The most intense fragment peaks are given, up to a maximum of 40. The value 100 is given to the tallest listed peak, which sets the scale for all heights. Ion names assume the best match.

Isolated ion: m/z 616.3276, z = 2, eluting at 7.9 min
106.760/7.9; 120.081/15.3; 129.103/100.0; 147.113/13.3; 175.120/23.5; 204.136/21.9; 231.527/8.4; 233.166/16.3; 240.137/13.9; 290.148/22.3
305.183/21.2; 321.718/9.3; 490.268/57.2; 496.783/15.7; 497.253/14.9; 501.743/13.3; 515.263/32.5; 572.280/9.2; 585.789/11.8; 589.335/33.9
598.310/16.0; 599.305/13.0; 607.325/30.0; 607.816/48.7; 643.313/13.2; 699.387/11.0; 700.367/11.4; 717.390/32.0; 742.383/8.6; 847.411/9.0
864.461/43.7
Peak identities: 147.113 y1 +K; 204.136 y2 +G; 305.183 y3 +T; 490.268 y5 +GQ; 589.335 y6 +V; 717.390 y7 +Q; 864.461 y8 +F; 496.783 y9²⁺ +K; 515.263 b4; 643.313 b5 +Q; 742.383 b6 +V; 129.103 y1-H2O; 699.387 y7-H2O; 700.367 y7-NH3; 497.253 b4-H2O; 607.325 parent-H2O²⁺; 607.816 parent-NH3²⁺; 120.081 imm. F
Peptide matches:
#1 (-18.01)-EQKFQVGQTGK: medium, 75%
#2 something else: very low, 25%
Neutral mass: 1230.641 Da

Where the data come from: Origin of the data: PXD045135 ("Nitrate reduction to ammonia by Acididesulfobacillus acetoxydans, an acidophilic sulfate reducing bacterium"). The sample comes from Acididesulfobacillus acetoxydans. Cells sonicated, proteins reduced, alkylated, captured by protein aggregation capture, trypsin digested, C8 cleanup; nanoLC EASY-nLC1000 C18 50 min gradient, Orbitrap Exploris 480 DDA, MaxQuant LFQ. Sample conditions: strain: DSM 29876; material: cells; medium: anoxic basal medium with glycerol and yeast extract; time: mid-exponential phase; treatment: nitrate as electron acceptor (20 mM nitrate). Digestion of the proteins employed trypsin. Measured on Orbitrap Exploris 480 (HCD).